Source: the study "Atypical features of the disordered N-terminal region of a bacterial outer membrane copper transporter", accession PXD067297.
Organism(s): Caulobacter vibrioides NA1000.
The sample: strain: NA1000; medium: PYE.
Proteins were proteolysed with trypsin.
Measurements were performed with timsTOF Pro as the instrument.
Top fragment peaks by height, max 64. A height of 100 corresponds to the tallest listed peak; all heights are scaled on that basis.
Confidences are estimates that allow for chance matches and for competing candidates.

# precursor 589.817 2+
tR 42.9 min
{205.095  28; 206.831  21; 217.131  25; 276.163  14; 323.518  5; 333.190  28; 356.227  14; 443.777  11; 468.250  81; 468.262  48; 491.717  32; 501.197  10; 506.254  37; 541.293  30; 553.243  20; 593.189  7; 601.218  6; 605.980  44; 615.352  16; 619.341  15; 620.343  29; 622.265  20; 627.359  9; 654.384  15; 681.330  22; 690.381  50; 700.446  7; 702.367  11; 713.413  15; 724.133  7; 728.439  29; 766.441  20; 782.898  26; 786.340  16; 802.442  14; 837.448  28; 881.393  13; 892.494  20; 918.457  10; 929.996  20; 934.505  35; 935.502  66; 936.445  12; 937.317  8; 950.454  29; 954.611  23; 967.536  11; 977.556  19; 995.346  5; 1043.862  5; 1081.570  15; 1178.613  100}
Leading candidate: PFPFAIETTR (99%)
Modified residues: none
Calculated mass: 1177.6132 Da
Intensity explained: 21%
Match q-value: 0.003
Source protein: Aminopeptidase N (pepN, P37893)
Taxon: Caulobacter vibrioides
Precursor neutral mass: 1177.619 Da
Order not shown by the fragments: E7-T8, T9-R10
Peak identities: y_6 = 690.38 | y_4 = 506.25 | y_8 = 934.51 | y_9²⁺ = 541.29 | y_7 = 837.45 | a_2 = 217.13 | y_9 = 1081.57 | y_5 = 619.34 | y_2 = 276.16